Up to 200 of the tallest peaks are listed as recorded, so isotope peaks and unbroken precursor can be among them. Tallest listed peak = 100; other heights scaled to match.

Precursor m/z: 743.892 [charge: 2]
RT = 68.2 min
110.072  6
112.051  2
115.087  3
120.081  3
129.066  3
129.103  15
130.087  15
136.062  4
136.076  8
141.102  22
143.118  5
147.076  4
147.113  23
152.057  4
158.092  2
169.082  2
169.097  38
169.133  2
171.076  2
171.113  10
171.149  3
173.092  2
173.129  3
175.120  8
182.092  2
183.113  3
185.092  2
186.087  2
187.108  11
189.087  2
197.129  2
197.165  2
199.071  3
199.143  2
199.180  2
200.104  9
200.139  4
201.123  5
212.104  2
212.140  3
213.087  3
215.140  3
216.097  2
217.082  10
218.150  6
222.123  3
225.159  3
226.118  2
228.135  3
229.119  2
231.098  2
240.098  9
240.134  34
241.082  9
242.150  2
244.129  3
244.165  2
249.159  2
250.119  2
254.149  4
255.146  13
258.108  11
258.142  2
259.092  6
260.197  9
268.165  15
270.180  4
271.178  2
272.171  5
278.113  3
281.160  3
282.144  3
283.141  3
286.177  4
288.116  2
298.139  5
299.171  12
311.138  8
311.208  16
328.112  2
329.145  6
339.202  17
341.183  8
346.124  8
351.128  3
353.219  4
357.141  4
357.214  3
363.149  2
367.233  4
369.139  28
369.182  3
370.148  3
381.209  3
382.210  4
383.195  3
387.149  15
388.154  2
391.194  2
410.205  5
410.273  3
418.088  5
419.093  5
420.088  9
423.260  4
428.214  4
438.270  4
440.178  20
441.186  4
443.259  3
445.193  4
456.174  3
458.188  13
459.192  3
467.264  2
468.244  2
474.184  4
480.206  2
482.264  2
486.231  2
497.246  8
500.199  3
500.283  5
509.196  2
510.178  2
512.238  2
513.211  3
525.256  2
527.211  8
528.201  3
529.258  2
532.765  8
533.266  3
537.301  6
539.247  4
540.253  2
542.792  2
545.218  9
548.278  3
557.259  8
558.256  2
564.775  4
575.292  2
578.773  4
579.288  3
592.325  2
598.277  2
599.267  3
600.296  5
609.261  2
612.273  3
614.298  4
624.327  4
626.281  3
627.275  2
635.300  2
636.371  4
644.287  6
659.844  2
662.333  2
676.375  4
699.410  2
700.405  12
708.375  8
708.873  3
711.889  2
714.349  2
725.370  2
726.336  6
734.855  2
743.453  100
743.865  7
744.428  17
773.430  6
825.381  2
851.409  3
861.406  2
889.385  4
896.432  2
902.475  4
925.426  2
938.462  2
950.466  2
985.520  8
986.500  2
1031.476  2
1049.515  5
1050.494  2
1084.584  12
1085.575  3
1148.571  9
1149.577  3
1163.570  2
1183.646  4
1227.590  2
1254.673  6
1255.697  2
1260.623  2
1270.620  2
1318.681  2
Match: APAVVM(ox)EHVNYIK, almost certain, 99%
Modified residues: oxidation on M6 | Molecular formula: C67H107N17O19S | Calculated monoisotopic mass: 1485.7650 Da | Cleavages seen: 12 of 12 | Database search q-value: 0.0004 | From protein: Nucleolar protein 16 (CELE_F49E2.5, A0A4V0IKJ7) | Protein's organism: Caenorhabditis elegans
Ion assignments:
147.113 → y1
260.197 → y2
423.260 → y3
537.301 → y4
636.371 → y5
773.430 → y6
902.475 → y7
1049.515 → y8
525.256 → y8++
1148.571 → y9
624.327 → y10++
1318.681 → y11
659.844 → y11++
708.375 → y12++
169.097 → b2
240.134 → b3
339.202 → b4
438.270 → b5
714.349 → b7
851.409 → b8
950.466 → b9
532.765 → b10++
1227.590 → b11
614.298 → b11++
129.103 → y1-H2O
130.087 → y1-NH3
1084.584 → y9-CH4SO
1183.646 → y10-CH4SO
592.325 → y10-CH4SO++
676.375 → y12-CH4SO++
222.123 → b3-H2O
141.102 → a2
212.140 → a3
311.208 → a4
410.273 → a5
711.889 → p-CH4SO++
268.165 → int PAV
270.180 → int AVV
367.233 → int PAVV
391.194 → int NYI
513.211 → int VM(ox)EH
110.072 → Imm-H
136.076 → Imm-Y
533.266 → b10++ iso1
708.873 → y12++ iso1
1149.577 → y9 iso1

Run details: Species listed for the study: Caenorhabditis elegans and Homo sapiens. The protein sample was treated with trypsin for digestion. Fragmentation was carried out by HCD, with Q Exactive HF as the instrument.